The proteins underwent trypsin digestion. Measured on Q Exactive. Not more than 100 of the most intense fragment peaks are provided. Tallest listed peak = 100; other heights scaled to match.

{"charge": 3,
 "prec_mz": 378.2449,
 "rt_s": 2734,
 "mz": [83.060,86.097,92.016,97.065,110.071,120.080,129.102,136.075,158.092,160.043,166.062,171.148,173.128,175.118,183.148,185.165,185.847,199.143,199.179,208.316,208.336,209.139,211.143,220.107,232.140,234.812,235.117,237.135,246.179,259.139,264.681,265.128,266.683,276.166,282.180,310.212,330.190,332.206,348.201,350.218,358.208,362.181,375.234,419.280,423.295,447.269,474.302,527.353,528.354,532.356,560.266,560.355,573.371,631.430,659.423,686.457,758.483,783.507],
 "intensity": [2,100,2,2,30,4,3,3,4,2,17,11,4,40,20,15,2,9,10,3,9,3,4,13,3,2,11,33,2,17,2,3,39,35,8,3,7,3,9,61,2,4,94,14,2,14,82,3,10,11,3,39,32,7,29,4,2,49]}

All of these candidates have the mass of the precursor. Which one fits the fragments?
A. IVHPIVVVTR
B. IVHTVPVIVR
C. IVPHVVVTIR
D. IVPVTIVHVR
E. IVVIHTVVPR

Chosen: A (IVHPIVVVTR).

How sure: 99%
Fragment matches: 86.097 is Imm-L/I; 375.234 is y3; 474.302 is y4; 350.218 is b3; 783.507 is y7; 175.118 is y1; 560.355 is b5; 276.166 is y2; 237.135 is int. VH; 573.371 is y5; 110.071 is Imm-H; 659.423 is b6; 183.148 is int. PI-CO; 259.139 is y2-NH3; 185.165 is a2; 447.269 is b4; 171.148 is int. VV-CO; 532.356 is a5; 235.117 is int. HP; 348.201 is int. HPI; 199.143 is int. VV; 631.430 is a6; 158.092 is y1-NH3; 211.143 is int. PI; 686.457 is y6; 332.206 is b3-H2O; 310.212 is int. PIV; 209.139 is int. VH-CO; 758.483 is b7; 358.208 is y3-NH3